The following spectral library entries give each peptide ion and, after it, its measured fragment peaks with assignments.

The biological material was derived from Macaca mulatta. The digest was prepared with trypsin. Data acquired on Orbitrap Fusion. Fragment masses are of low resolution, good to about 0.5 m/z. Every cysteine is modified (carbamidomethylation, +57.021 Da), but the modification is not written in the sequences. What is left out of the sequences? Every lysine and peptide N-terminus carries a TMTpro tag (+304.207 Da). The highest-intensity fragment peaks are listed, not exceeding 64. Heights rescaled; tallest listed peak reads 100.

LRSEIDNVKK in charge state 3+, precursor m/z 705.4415
451.3	15	y1
509.8	42	b6^2
510.3	19	?
548.4	10	?
548.8	62	y4^2
549.3	36	?
549.7	7	?
680.1	7	?
685.4	12	?
685.9	13	?
691.5	8	?
693.0	10	?
695.2	11	?
696.4	7	?
699.5	20	prec-H2O^3
700.0	16	?
723.0	8	?
723.6	10	?
727.6	9	y7^2
740.1	8	?
742.0	9	?
742.5	9	?
749.3	8	?
759.8	9	?
764.2	8	?
771.5	8	?
782.7	8	?
783.4	7	?
790.5	10	b4
798.7	12	?
799.2	9	?
801.0	8	?
815.1	9	?
815.8	10	?
832.5	19	b9^2
833.0	14	?
867.7	8	?
921.5	7	?
941.6	16	?
942.5	8	?
943.1	9	?
943.6	11	?
944.1	7	?
969.0	10	?
970.6	13	?
971.1	8	?
971.6	16	?
972.5	7	?
976.6	17	?
977.1	37	?
977.6	89	?
978.1	79	?
978.6	45	?
979.1	59	?
979.6	54	?
980.2	100	?
980.6	87	?
981.1	43	?
981.7	14	?
982.3	9	?
1018.6	44	b6
1019.5	20	b6+i
1096.7	27	y4
1097.9	11	y4+i
Conf.: very strong

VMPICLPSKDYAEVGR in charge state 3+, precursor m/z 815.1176
404.3	31	b1
535.3	45	b2
536.3	15	b2+i
694.3	96	y6
695.3	31	y6+i
696.3	11	?
713.4	34	y10^2
713.8	33	?
744.4	11	?
745.4	16	b4
784.5	12	?
805.6	13	?
806.5	10	?
809.2	16	?
827.7	13	?
843.7	13	?
845.9	10	?
849.8	11	y12^2
853.4	20	?
860.9	14	?
866.5	11	b10-H2O^2
875.5	52	?
876.0	57	b10^2
876.5	33	?
877.1	16	?
893.9	16	?
895.7	14	?
901.7	10	?
905.5	27	b5
906.4	12	?
924.0	11	?
954.9	32	?
955.4	32	y14^2
956.0	21	?
958.2	10	?
992.5	16	b12^2
1018.6	21	b6
1020.6	42	y15^2
1021.0	35	?
1021.5	21	?
1057.0	23	b13^2
1057.6	17	?
1058.0	12	?
1106.0	14	?
1106.6	18	b14^2
1107.0	13	?
1107.5	17	?
1108.1	12	?
1108.6	15	?
1135.1	12	?
1135.5	15	b15^2
1141.1	12	?
1141.6	58	?
1142.1	65	?
1142.6	77	?
1143.1	57	?
1143.6	72	?
1144.1	100	?
1144.6	85	?
1145.1	83	?
1145.6	43	?
1146.2	17	?
1425.7	25	y10
1426.7	20	y10+i
Conf.: very strong

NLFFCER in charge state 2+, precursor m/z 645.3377
419.2	16	b1
447.2	9	y3-NH3
451.3	25	?
532.3	23	b2
548.3	9	?
553.2	9	?
553.7	7	?
554.2	9	?
564.4	9	?
594.2	11	y4-NH3
599.7	20	?
602.8	7	?
603.3	13	?
604.0	8	?
605.3	20	?
609.9	7	?
611.2	14	y4
613.6	8	?
621.3	8	?
622.5	9	?
623.8	8	?
624.3	20	?
624.8	11	?
629.3	8	?
634.8	9	?
635.9	17	?
636.3	34	prec-H2O^2
636.9	50	?
637.5	12	?
638.3	9	?
667.2	7	?
678.3	10	?
679.3	39	b3
680.3	8	b3+i
692.8	9	?
694.7	7	?
707.8	8	?
708.3	7	?
734.3	8	?
735.4	8	?
746.7	8	?
758.3	17	y5
759.4	8	y5+i
821.5	7	?
826.5	41	b4
827.5	11	b4+i
871.4	19	y6
985.4	8	?
986.5	21	b5
1057.5	8	?
1060.4	16	?
1115.5	42	b6
1116.5	13	b6+i
1127.5	21	?
1128.5	61	?
1129.5	80	?
1130.5	50	?
1131.5	44	?
1132.5	50	?
1133.5	61	?
1134.5	100	?
1135.5	67	?
1136.4	16	?
1162.5	7	?
Conf.: very strong

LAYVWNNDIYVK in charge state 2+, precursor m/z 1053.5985
418.3	32	b1
451.3	65	y1
489.3	33	b2
550.3	38	y2
652.4	51	b3
713.4	59	y3
751.4	100	b4
752.5	20	b4+i
768.3	53	?
768.7	21	?
769.2	23	?
826.5	49	y4
827.4	23	y4+i
937.4	50	b5
987.5	87	?
987.8	53	?
992.5	24	?
1009.4	50	?
1016.4	45	?
1022.2	32	?
1032.1	21	?
1033.8	33	?
1034.5	38	b6-NH3
1035.7	31	?
1036.5	22	?
1039.0	26	?
1045.0	34	prec-H2O^2
1058.1	25	?
1104.3	26	?
1107.2	65	?
1108.0	20	?
1115.1	23	?
1127.4	48	?
1137.9	43	?
1142.7	21	?
1143.5	20	?
1147.9	33	?
1165.5	23	b7
1167.3	27	?
1169.5	46	y7
1173.9	21	?
1176.4	29	?
1188.6	22	?
1189.9	24	?
1280.6	77	b8
1281.6	27	b8+i
1355.7	99	y8
1356.6	34	y8+i
1383.7	27	?
1393.7	54	b9
1454.8	48	y9
1556.8	59	b10
1557.8	23	b10+i
1617.8	23	y10
1655.8	75	b11
1656.8	32	b11+i
1688.8	33	y11
1945.1	23	?
1946.0	25	?
1948.1	29	?
1949.2	27	?
1950.1	40	?
1951.1	40	?
1952.1	21	?
Conf.: very strong

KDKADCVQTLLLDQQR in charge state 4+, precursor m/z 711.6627
426.8	14	b2^2
431.2	29	y3
490.6	18	?
491.0	73	?
491.3	29	?
544.4	17	?
546.3	18	y4
568.0	12	?
576.9	10	?
577.3	34	?
577.6	12	?
619.7	12	?
620.0	58	b8^3
620.4	23	?
639.0	8	?
647.7	27	?
648.1	35	?
653.7	40	b9^3
654.1	25	?
655.8	9	?
658.5	12	?
659.3	31	y5
660.3	9	y5+i
676.5	15	?
681.9	9	?
685.5	51	?
691.4	44	b10^3
691.7	36	?
692.8	13	?
696.0	10	?
697.3	9	?
697.6	9	?
701.4	10	?
728.7	14	?
729.1	45	b11^3
729.4	19	?
729.8	9	?
766.3	8	?
766.6	9	?
767.0	8	b12^3
767.4	13	?
772.4	42	y6
773.4	15	y6+i
798.0	8	?
805.1	60	b13^3
805.6	30	?
872.4	15	?
879.9	9	?
885.5	18	y7
891.1	13	?
891.5	13	?
894.7	23	?
895.3	43	?
895.8	24	?
896.2	21	?
896.7	100	?
897.2	43	?
897.6	28	?
906.3	8	?
986.5	29	y8
987.6	15	y8+i
1114.6	8	y9
1373.8	20	y11
1374.7	10	y11+i
Conf.: very strong

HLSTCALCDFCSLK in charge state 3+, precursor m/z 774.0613
442.3	10	b1
451.3	100	y1
452.2	24	?
487.7	18	b6^2
508.4	10	?
544.3	37	b7^2
544.8	10	?
564.4	47	y2
565.3	9	y2+i
580.3	8	?
617.3	8	y7^2
622.4	10	?
624.3	24	b8^2 or b3-H2O
624.8	9	?
650.5	10	?
651.5	79	y3
652.4	14	y3+i
681.8	66	b9^2
682.3	16	?
709.4	12	y9^2
714.3	22	?
737.7	11	?
738.1	11	?
741.4	34	?
741.9	12	?
752.3	9	?
755.3	52	b10^2
755.9	31	?
756.4	15	?
757.3	12	?
758.0	8	?
758.4	9	?
761.6	17	?
762.1	15	?
762.4	11	?
763.0	13	?
765.5	10	?
790.2	13	?
811.5	64	y4
812.4	14	y4+i
821.5	37	?
824.4	16	?
826.5	12	b11-H2O^2
833.3	11	?
835.4	78	b11^2
835.9	27	?
836.4	11	?
869.9	28	b12-H2O^2
870.5	27	?
878.9	33	b12^2
879.5	14	?
879.9	13	?
904.5	12	?
921.4	13	?
926.4	79	b13-H2O^2
927.0	48	?
927.5	15	?
935.4	60	b13^2
936.0	28	?
958.6	17	y5
1073.6	28	y6
1087.6	19	b7
1233.6	17	y7
1234.6	10	y7+i
Conf.: very strong